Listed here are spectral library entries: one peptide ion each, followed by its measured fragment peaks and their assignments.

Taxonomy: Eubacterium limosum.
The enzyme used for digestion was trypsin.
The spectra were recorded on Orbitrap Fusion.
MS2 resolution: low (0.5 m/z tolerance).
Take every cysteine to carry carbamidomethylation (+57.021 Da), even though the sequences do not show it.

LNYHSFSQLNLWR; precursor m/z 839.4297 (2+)
361.3 8 "y2"
474.3 8 "y3"
500.4 9 "a4"
528.3 12 "b4"
588.4 15 "y4"
615.3 12 "b5"
635.2 13
644.3 32 "y10^2+"
645.0 20
659.9 12
701.5 14 "y5"
716.8 8
717.5 13
726.1 38 "y11^2+"
734.3 14
779.8 10
788.7 18
803.7 74
804.3 76
805.3 11
813.3 11
821.8 20
822.5 16
829.5 10 "y6"
830.8 100 "precursor-H2O^2+"
831.6 14
916.6 35 "y7"
917.7 10 "y7 13C"
977.5 8 "b8"
1063.6 37 "y8"
1064.7 17 "y8 13C"
1090.6 11 "b9"
1150.7 82 "y9"
1151.6 30 "y9 13C"
1204.8 10 "b10"
1287.7 20 "y10"
1317.8 19 "b11"
1329.8 18
1330.8 10
1503.8 9 "b12"
Estimated probability: 0.99

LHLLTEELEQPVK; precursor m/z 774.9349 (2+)
229.1 11 "y2-NH3"
251.2 7 "b2"
357.3 5 "y6^2+"
364.3 8 "b3"
514.3 10
515.3 7
651.5 7
659.7 8
660.4 32
681.3 9
709.1 8
718.2 5
722.1 15
733.5 6
734.5 6
739.8 100
748.4 6
757.3 13
758.2 11
765.2 11
766.2 18 "precursor-H2O^2+"
785.2 6
949.6 6 "b8"
1033.6 7
1034.6 15
1035.7 5
1072.7 13 "y9"
1078.7 8 "b9"
1185.7 9 "y10"
1186.7 10
1187.7 8
1188.6 11 "b10-H2O"
1189.7 6
1190.7 7
1206.7 10 "b10"
1298.8 18 "y11"
1299.8 8 "y11 13C"
1318.7 18
1319.6 62
1320.7 28
Estimated probability: 0.99

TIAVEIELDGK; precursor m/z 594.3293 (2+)
187.2 23 "a2 or y2-NH3"
215.2 20 "b2"
286.1 21 "b3"
319.2 7 "y3"
333.2 5
357.3 4 "a4"
385.2 13 "b4"
432.3 8 "y4"
496.3 6 "b5-H2O"
514.3 7 "b5"
537.1 6
544.8 4
559.3 8
561.3 8 "y5"
567.7 5
576.6 5
585.2 37 "precursor-H2O^2+"
585.9 13
641.0 7
674.4 15 "y6"
675.5 5 "y6 13C"
688.4 4
697.7 4
738.4 4 "b7-H2O"
743.3 4
756.5 5 "b7"
762.1 6
789.5 7
803.4 33 "y7"
804.4 12 "y7 13C"
851.6 4 "b8-H2O"
901.6 4
902.5 26 "y8"
903.6 10 "y8 13C"
927.6 4
973.6 100 "y9"
974.6 41 "y9 13C"
975.6 4
984.6 9 "b9"
985.7 4 "b9 13C"
Estimated probability: 0.99

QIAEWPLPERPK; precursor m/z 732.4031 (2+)
387.3 2
400.3 5 "y3"
424.3 2 "b4-H2O"
425.2 4 "b4-NH3"
442.3 2 "b4"
512.0 4
583.4 2
600.4 2 "a5"
610.4 3 "b5-H2O"
611.5 11
612.4 5
626.4 19 "y5"
627.4 5 "y5 13C"
628.3 6 "b5"
659.5 3
679.3 4
680.2 49
697.0 7
698.0 2
706.3 7
709.8 3
710.5 5
714.9 3
718.3 5
723.8 100 "precursor-H2O^2+"
724.5 38
739.5 3 "y6"
820.6 2 "b7-H2O"
836.5 43 "y7"
837.6 14 "y7 13C"
838.5 6 "b7"
1022.6 12 "y8"
1023.6 5 "y8 13C"
1064.6 2 "b9"
1151.7 3 "y9"
1152.6 2 "y9 13C"
1203.7 2 "b10-NH3"
1220.7 2 "b10"
1222.7 6 "y10"
1223.8 2 "y10 13C"
Estimated probability: 0.99